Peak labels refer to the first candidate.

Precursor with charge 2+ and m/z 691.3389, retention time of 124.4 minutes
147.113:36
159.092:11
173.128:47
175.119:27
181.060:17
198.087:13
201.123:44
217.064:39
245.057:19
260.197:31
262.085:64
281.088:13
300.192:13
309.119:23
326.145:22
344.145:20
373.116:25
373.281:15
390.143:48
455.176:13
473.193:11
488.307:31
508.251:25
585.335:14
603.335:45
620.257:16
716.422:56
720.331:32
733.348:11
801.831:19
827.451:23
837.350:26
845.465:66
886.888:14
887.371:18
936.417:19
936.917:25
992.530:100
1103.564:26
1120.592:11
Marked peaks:
147.113  y1
198.087  b2-CH4SO
245.057  b2-NH3
260.197  y2
262.085  b2
326.145  b3-CH4SO
344.145  internal IDD
373.116  b3-NH3
373.281  y3
390.143  b3
488.307  y4
603.335  y5
716.422  y6
827.451  y7-H2O
845.465  y7
992.530  y8
1103.564  y9-NH3
1120.592  y9
Best hit: M(+15.99)NQFEIDDLLK
Probability correct: 0.99
PTMs: oxidation on M1 | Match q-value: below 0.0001 | Protein match: HPt domain-containing protein (B9G79_09955, A0A1Z3NDF2) | Measured neutral mass: 1380.663 Da | Order not fixed by the main ion series: M1-N2

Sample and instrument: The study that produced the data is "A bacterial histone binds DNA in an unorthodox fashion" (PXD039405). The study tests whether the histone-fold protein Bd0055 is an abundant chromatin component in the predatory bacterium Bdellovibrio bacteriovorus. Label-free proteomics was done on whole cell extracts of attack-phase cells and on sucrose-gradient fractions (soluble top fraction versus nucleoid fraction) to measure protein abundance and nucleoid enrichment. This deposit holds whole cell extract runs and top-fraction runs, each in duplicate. The sample: organism: Bdellovibrio bacteriovorus; material: cells; extract: whole cell extract; method: Q Exactive, HCD, 120 min gradient. The digestion used trypsin. The technique used to fragment the peptides was HCD.